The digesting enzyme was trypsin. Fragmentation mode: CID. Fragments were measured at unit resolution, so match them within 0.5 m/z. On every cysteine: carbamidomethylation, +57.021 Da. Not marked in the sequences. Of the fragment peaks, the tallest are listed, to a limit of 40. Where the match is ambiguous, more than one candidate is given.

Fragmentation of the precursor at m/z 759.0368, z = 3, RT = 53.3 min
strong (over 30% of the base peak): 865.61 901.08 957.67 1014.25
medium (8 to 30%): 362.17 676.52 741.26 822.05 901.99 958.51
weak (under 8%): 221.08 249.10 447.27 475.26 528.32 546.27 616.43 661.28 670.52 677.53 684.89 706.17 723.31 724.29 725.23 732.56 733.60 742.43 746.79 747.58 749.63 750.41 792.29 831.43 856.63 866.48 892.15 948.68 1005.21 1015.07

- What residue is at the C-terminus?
  That is arginine (R).

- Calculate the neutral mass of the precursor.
  Subtract 1.00728 from the m/z and multiply the result by 3: 2274.089 Da.

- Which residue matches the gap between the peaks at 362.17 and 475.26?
  Observed 113.09, residue mass 113.08, matched to leucine or isoleucine (L/I).

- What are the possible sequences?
  TFLIASNCHPQTIDICQTR (prob. 0.99)

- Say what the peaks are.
  221.08,a2
249.10,b2
362.17,b3
447.27,a4
475.26,b4
528.32,b5-H2O
546.27,b5
616.43,y10^2
676.52,y17^3 or y11-NH3^2
684.89,y11^2
792.29,y6
822.05,y13^2
865.61,y14^2
901.08,y15^2
957.67,y16^2
1014.25,y17^2